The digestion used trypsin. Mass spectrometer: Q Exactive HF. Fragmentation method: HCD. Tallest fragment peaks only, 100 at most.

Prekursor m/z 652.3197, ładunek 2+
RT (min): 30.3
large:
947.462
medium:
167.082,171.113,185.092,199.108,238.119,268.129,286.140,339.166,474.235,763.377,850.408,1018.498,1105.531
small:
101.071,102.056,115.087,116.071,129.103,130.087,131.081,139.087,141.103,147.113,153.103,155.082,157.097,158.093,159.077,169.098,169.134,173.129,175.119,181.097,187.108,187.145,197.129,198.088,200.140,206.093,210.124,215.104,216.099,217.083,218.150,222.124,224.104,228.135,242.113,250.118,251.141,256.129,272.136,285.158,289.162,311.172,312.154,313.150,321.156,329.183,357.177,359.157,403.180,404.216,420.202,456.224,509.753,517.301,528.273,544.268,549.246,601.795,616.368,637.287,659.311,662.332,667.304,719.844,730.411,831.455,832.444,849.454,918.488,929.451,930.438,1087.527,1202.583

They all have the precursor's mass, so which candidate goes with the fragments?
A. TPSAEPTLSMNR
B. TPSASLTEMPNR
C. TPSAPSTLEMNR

TPSAPSTLEMNR, candidate C.

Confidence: confident, 99%
Marked peaks: imm. E 102.06; SA-CO internal 131.08; AP-CO internal 141.10; PS-CO internal 157.10; y1-NH3 158.09; SA internal 159.08; PS-H2O internal 167.08; AP internal 169.10; a2 171.11; y1 175.12; b2-H2O 181.10; PS internal 185.09; b2 199.11; PSA-H2O internal 238.12; PSA internal 256.13; b3-H2O 268.13; y2-NH3 272.14; b3 286.14; y2 289.16; a4 329.18; b4-H2O 339.17; b4 357.18; y3-NH3 403.18; y3 420.20; y8^2 474.24; y9^2 509.75; y10-H2O^2 544.27; y4 549.25; y11^2 601.80; PSTLEM internal 659.31; y5 662.33; y6 763.38; y7 850.41; y8-H2O 929.45; y8-NH3 930.44; y8 947.46; y9 1018.50; y10-H2O 1087.53; y10 1105.53; y11 1202.58